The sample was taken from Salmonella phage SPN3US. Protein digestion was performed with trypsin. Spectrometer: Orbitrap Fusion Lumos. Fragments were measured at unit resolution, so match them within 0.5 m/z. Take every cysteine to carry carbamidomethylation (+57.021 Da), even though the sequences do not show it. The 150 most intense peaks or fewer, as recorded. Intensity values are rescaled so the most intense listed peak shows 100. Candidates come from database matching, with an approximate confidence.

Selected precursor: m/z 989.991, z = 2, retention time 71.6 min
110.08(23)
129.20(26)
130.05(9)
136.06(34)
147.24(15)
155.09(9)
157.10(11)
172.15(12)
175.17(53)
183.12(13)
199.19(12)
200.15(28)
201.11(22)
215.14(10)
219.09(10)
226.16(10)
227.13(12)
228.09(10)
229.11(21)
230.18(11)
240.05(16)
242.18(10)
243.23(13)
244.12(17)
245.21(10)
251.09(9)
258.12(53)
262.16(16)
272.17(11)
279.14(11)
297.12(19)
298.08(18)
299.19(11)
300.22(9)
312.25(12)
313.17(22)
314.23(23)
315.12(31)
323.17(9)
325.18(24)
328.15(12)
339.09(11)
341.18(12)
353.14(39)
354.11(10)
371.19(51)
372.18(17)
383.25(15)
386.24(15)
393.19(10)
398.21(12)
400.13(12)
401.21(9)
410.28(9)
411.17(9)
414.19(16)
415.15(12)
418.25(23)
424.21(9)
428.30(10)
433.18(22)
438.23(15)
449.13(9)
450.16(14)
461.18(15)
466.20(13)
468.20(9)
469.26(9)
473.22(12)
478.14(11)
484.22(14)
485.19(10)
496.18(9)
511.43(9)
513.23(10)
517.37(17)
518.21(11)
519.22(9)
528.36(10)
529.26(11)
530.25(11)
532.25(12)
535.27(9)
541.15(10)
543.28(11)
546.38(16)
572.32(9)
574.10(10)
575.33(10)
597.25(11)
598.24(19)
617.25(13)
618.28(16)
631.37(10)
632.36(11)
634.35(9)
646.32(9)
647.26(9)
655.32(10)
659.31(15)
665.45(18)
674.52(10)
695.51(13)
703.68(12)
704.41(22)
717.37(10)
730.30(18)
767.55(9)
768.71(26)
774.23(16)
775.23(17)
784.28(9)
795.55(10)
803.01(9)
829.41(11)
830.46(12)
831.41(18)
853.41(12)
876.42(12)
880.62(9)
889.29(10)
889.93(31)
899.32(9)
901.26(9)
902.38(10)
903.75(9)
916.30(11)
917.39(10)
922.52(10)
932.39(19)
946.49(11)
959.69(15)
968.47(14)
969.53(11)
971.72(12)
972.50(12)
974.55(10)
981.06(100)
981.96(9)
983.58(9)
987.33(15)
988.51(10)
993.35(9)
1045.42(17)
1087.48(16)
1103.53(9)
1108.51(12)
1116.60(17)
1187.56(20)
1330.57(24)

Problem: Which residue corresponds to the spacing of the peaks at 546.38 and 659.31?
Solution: Subtraction gives 112.93, which matches the residue mass of leucine or isoleucine (L/I) (113.08).

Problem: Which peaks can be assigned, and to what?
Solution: 147.24 -> y1 +K, 262.16 -> y2 +D, 418.25 -> y4 +GV, 546.38 -> y5 +Q, 659.31 -> y6 +L, 730.30 -> y7 +A, 831.41 -> y8 +T, 932.39 -> y9 +T, 1116.60 -> y11 +AL, 1187.56 -> y12 +A, 200.15 -> b2 +QA, 315.12 -> b3 +D, 478.14 -> b4 +Y, 183.12 -> b2-NH3, 297.12 -> b3-H2O, 461.18 -> b4-NH3, 532.25 -> b5-NH3, 646.32 -> b6-NH3, 774.23 -> b7-H2O, 775.23 -> b7-NH3, 172.15 -> a2, 450.16 -> a4, 981.06 -> precursor-H2O 2+, 136.06 -> imm. Y

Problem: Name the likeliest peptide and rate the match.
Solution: QADYANEAALTTALQGVDK (confident, 99%)

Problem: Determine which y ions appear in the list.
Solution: y1, y2, y4, y5, y6, y7, y8, y9, y11 and y12.

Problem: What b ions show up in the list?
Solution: b2, b3 and b4.

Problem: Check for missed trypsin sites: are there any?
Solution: No missed sites.

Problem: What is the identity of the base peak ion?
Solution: The ion precursor-H2O 2+ gives the peak at m/z 981.06; it corresponds to the whole peptide after loss of water.